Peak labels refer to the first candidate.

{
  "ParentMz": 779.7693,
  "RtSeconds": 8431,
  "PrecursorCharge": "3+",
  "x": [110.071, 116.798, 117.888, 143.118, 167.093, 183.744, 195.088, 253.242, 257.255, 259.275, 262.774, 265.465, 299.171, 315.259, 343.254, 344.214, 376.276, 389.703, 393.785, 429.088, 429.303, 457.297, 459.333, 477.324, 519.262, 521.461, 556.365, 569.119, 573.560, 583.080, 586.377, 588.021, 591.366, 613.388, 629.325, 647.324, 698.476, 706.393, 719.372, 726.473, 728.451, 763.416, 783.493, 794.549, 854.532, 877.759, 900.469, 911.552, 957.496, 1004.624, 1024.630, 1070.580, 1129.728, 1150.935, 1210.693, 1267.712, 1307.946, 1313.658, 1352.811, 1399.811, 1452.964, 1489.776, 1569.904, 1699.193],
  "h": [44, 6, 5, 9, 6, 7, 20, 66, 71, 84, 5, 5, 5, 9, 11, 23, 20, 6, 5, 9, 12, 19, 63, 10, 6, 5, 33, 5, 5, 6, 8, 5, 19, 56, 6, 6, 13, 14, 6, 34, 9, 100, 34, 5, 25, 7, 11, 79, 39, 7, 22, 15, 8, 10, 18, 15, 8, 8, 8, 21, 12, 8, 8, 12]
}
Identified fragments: 376.276 = y1 +K[+229.1629] | 477.324 = y2 +T | 591.366 = y3 +N | 706.393 = y4 +D | 763.416 = y5 +G | 900.469 = y6 +H | 957.496 = y7 +G | 1070.580 = y8 +L | 1313.658 = y11 +ADG | 344.214 = b1 +[+229.1629]-N | 457.297 = b2 +I | 556.365 = b3 +V | 613.388 = b4 +G | 726.473 = b5 +I | 783.493 = b6 +G | 854.532 = b7 +A | 911.552 = b8 +G | 1024.630 = b9 +I | 1210.693 = b11 +AD | 1267.712 = b12 +G | 429.303 = a2 | 698.476 = a5 | 167.093 = int. GH-CO | 195.088 = int. GH | 299.171 = int. GIGA | 110.071 = immonium H
Interpretation: [+229.1629]-NIVGIGAGIADGLGHGDNTK[+229.1629] (99%)
Modified residues: a TMT 6/10/11-plex tag on the N-terminus and a TMT 6/10/11-plex tag on K20; Molecular formula: C95[13C]8H171N27[15N]2O32; Calculated mass: 2336.2854 Da; Explained intensity: 56%; Bond coverage: 18 of 19; Precursor neutral mass: 2336.286 Da; Order not fixed by the main ion series: A10-D11

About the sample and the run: Species sampled: Mytilus galloprovincialis. Conditions of this sample: run type: fraction series; material: gills; mixed conditions: control, solvent control (acetone) and TDCPP 10 µg/L at 7 and 28 days; extract: high pH reversed-phase peptide fraction; fraction: fraction 5. Proteolytic enzyme: trypsin. The mass spectrometer used for acquisition was LTQ Orbitrap Elite.